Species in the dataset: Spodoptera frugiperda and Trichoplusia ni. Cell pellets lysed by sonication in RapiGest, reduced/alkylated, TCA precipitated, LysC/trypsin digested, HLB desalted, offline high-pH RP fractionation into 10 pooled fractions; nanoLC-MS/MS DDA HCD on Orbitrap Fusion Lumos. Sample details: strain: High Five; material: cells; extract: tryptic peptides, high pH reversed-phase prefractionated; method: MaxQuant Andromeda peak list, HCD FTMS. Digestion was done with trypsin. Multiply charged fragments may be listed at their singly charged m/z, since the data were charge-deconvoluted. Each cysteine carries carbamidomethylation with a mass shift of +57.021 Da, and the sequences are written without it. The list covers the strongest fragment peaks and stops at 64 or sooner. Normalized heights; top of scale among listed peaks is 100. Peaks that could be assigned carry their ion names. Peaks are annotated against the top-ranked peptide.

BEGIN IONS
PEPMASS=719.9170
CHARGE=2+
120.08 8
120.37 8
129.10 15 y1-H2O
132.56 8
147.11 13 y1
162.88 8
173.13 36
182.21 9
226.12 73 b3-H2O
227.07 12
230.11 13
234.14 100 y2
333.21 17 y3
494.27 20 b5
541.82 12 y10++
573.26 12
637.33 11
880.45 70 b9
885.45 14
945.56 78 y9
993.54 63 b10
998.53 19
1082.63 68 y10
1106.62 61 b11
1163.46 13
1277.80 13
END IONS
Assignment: ATAIHSLADLLVSK
Probability: 0.99
Mods: none
Elemental formula: C64H111N17O20
Monoisotopic mass: 1437.8191 Da
Explained intensity: 76%
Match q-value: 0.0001
Species: Trichoplusia ni
Neutral mass: 1437.819 Da
Order taken from the database: A1-I4, S6-D9